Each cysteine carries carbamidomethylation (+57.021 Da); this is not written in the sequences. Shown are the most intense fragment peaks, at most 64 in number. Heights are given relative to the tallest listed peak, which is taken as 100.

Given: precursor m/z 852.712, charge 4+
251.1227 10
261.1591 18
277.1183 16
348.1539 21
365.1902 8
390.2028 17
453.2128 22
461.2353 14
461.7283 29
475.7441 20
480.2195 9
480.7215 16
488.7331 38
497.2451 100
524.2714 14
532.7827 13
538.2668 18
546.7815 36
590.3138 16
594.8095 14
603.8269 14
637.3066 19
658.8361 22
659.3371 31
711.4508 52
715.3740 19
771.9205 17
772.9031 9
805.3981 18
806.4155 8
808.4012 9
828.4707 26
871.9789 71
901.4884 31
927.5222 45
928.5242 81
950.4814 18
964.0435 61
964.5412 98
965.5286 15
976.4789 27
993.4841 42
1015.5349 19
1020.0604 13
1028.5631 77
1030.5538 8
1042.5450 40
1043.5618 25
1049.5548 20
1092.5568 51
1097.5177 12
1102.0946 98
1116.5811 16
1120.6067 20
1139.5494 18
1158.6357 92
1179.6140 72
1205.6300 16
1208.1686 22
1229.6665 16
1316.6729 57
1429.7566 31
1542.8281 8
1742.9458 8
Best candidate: [+43.0058]-VQHSNAKNAVLFEAISLIIHHDSEPNLLVR [probable]; or VQHSNAK[+43.0058]NAVLFEAISLIIHHDSEPNLLVR [unlikely]
The doubt is over which residue is modified.
Chemical formula: C151H243N45O45 | Theoretical neutral mass: 3406.8110 Da | Explained intensity: 79% | Species: Homo sapiens
Assigned peaks (top candidate): 261.1591 int. LF, 277.1183 int. FE, 348.1539 int. FEA, 390.2028 int. LFE, 453.2128 b8-NH3^2, 461.2353 int. LFEA, 461.7283 b8^2, 488.7331 b9-NH3^2, 497.2451 b9^2, 538.2668 b10-NH3^2, 546.7815 b10^2, 590.3138 y10^2, 594.8095 b11-NH3^2, 658.8361 y11^2, 659.3371 y11^2 13C, 711.4508 y6, 715.3740 y12^2, 771.9205 y13^2, 808.4012 b7, 828.4707 y14^2, 871.9789 y15^2, 927.5222 y8, 928.5242 y16^2, 964.0435 y17^2, 964.5412 y17^2 13C, 993.4841 b9, 1020.0604 y18-NH3^2, 1028.5631 y18^2, 1042.5450 y9, 1092.5568 b10, 1102.0946 y19^2, 1158.6357 y20^2, 1179.6140 y10, 1205.6300 b11, 1208.1686 y21^2, 1316.6729 y11, 1429.7566 y12, 1542.8281 y13, 1742.9458 y15

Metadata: Biological source: Homo sapiens. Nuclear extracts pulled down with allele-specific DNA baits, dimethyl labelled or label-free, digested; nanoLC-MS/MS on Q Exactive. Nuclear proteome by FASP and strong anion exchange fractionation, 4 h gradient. Conditions of this sample: strain: LoVo. Enzymatic digestion was performed using trypsin. Fragmentation was done with HCD.